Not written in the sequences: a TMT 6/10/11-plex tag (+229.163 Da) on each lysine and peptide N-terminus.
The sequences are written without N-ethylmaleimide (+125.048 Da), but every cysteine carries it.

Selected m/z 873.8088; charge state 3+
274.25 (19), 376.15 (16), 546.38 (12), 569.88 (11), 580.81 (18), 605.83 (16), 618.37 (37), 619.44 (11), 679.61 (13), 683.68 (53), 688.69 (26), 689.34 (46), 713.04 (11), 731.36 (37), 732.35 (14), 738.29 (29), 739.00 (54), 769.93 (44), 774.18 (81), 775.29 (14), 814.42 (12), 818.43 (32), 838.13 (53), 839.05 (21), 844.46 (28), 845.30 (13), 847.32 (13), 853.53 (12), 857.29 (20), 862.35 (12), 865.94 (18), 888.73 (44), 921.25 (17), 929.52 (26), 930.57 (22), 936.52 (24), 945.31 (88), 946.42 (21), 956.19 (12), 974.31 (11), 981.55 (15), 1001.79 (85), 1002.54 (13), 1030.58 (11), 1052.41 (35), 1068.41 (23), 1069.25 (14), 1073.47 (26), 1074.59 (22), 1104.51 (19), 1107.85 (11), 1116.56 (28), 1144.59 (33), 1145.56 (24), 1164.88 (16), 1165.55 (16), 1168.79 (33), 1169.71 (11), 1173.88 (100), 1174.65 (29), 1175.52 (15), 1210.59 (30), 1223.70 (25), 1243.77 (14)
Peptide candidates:
1. RTGDAISVMSEVAQTLLTQDVR	99%
Modifications: only the fixed ones; Molecular formula: C107[13C]4H192N31[15N]O38S; Monoisotopic mass: 2618.3901 Da; Explained intensity: 46%; Cleavages seen: 11 of 21; Protein match: 1-acyl-sn-glycerol-3-phosphate acyltransferase alpha (Agpat1, O35083); Observed mass: 2618.405 Da
Marked peaks: y2+ (274.25) | b9++ (580.81) | y5+ (618.37) | y5+ isotope (619.44) | b11++ (689.34) | y6+ (731.36) | y6+ isotope (732.35) | b12++ (738.29) | b13++ (774.18) | b14++ (838.13) | y7+ (844.46) | y7+ isotope (845.30) | b15++ or y16++ (888.73) | b17++ (1001.79) | b18++ (1052.41) | y9+ (1073.47) | y9+ isotope (1074.59) | b19++ (1116.56) | y10+ (1144.59) | y10+ isotope (1145.56) | b20++ (1173.88) | y11+ (1243.77)

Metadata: In terms of species, the sample is from Mus musculus. Peptides were generated by digestion with trypsin. The instrument was LTQ Orbitrap Velos, and the fragmentation method was CID. Fragment masses are of low resolution, good to about 0.5 m/z.